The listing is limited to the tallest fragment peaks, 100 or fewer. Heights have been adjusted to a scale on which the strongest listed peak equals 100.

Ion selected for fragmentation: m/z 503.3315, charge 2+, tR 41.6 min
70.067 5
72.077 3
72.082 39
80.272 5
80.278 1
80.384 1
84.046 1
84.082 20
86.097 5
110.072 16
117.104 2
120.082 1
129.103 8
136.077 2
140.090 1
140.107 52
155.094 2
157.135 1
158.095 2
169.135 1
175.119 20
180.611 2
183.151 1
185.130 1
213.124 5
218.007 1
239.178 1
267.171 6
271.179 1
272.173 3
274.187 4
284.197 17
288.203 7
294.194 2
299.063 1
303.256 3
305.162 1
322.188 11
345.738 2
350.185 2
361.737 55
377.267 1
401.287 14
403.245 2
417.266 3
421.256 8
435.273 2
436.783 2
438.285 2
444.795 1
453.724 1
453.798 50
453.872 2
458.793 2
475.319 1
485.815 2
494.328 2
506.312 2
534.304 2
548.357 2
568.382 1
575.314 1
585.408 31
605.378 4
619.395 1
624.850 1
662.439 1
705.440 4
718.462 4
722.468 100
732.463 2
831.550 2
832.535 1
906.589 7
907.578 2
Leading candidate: VK(prop)HK(prop)LLR [probable, 90%]
Modifications: propionylation on K2 and propionylation on K4
Elemental formula: C47H84N14O10
Monoisotopic mass: 1004.6495 Da
Explained intensity: 72%
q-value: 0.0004
Source protein: Succinate--CoA ligase [ADP/GDP-forming] subunit alpha, mitochondrial (SUCLG1, P53597)
Protein positions: 155-161
Organism: Homo sapiens
Precursor neutral mass: 1004.648 Da
Residues whose order the peaks leave open: none
Fragment assignments:
y1+ 175.119
y2+ 288.203
y3+ 401.287
y4+ 585.408
y5+ 722.468
y5++ 361.737
y6+ 906.589
y6++ 453.798
b2+ 284.197
b3+ 421.256
b4+ 605.378
b5+ 718.462
b6+ 831.550
y1-NH3+ 158.095
y2-NH3+ 271.179
y4-NH3+ 568.382
y5-NH3+ 705.440
b2-NH3+ 267.171
b3-H2O+ 403.245
prec-H2O++ 494.328
internal-K(prop)H-CO 294.194
internal-K(prop)H 322.188
internal-HK(prop)L 435.273
internal-K(prop)HK(prop) 506.312
internal-HK(prop)LL 548.357
internal-K(prop)HK(prop)L 619.395
Imm-V 72.082
Imm-L/I 86.097
Imm-H 110.072

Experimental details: Source organism: Homo sapiens. Sample details: strain: U2OS; material: cells (histone gel bands from total extract). Protease for the digest: trypsin. Instrument: Q Exactive HF (fragmentation by HCD).